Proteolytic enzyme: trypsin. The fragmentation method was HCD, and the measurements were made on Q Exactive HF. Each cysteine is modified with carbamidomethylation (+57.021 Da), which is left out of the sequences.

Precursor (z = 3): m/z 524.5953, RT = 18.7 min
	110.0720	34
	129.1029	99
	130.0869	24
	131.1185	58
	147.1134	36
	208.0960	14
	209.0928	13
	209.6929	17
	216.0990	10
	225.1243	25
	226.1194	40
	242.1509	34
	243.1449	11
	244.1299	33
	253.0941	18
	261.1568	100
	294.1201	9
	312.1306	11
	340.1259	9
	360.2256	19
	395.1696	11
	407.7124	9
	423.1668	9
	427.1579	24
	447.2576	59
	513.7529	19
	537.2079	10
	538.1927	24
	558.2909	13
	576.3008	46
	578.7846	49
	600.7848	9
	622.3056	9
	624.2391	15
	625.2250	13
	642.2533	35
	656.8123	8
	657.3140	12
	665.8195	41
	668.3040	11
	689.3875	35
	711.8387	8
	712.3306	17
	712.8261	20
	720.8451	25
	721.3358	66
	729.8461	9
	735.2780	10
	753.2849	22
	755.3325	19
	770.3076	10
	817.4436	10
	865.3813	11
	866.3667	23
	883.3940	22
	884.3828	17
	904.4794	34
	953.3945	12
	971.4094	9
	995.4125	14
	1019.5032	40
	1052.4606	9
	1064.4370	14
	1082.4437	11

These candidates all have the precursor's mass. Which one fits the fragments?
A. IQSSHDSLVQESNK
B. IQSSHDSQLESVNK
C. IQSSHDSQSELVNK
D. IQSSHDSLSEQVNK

Best fit: B
Number of matched b and y ions: 12 for A, 17 for B, 15 for C and 13 for D.

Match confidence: 0.99
What each peak is:
m/z 110.0720: imm H
m/z 129.1029: y1-H2O
m/z 130.0869: y1-NH3
m/z 147.1134: y1
m/z 216.0990: int(QS)
m/z 225.1243: b2-NH3
m/z 242.1509: b2
m/z 243.1449: y2-H2O
m/z 244.1299: y2-NH3
m/z 253.0941: int(HD)
m/z 261.1568: y2
m/z 294.1201: int(SSH-H2O)
m/z 312.1306: int(SSH)
m/z 340.1259: int(SHD)
m/z 360.2256: y3
m/z 427.1579: int(SSHD)
m/z 447.2576: y4
m/z 558.2909: y5-H2O
m/z 576.3008: y5
m/z 578.7846: y10^2+
m/z 622.3056: y11^2+
m/z 656.8123: y12-H2O^2+
m/z 657.3140: y12-H2O^2+ M+1
m/z 665.8195: y12^2+
m/z 668.3040: b6
m/z 689.3875: y6
m/z 720.8451: y13-H2O^2+
m/z 721.3358: y13-NH3^2+
m/z 729.8461: y13^2+
m/z 755.3325: b7
m/z 817.4436: y7
m/z 865.3813: b8-H2O
m/z 866.3667: b8-NH3
m/z 883.3940: b8
m/z 904.4794: y8
m/z 1019.5032: y9